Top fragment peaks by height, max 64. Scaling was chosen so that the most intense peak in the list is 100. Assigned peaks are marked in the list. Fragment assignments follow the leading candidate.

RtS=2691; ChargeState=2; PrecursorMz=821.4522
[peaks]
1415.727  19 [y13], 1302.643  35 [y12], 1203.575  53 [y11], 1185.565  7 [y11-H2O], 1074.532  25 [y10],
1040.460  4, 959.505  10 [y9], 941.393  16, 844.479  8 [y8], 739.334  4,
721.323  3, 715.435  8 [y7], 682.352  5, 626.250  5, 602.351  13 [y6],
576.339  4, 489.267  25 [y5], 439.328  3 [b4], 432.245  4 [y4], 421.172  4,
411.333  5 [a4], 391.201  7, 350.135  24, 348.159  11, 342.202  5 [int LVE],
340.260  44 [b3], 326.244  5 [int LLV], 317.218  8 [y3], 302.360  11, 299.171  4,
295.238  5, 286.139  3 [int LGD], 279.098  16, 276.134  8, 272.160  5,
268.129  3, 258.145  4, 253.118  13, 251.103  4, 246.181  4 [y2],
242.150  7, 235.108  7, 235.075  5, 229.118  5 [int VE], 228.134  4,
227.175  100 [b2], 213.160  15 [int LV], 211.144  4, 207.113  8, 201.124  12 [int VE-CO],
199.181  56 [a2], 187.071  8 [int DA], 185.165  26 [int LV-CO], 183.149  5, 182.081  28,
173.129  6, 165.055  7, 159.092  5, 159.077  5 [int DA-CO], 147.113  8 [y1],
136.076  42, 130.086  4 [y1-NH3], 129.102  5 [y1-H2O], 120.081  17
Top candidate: LLLVEDDELLGDAVK
Estimated confidence: 99%
Mods: none
Theoretical neutral mass: 1640.8873 Da
Mass error: +1.6 ppm
Explained intensity: 63%
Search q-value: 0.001
Residues whose order the peaks leave open: none

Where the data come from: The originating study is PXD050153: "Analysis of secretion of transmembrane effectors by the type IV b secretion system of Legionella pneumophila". The biological source of the sample is Legionella pneumophila. The proteins had been digested by trypsin. Fragmentation was carried out by HCD, with Q Exactive as the instrument.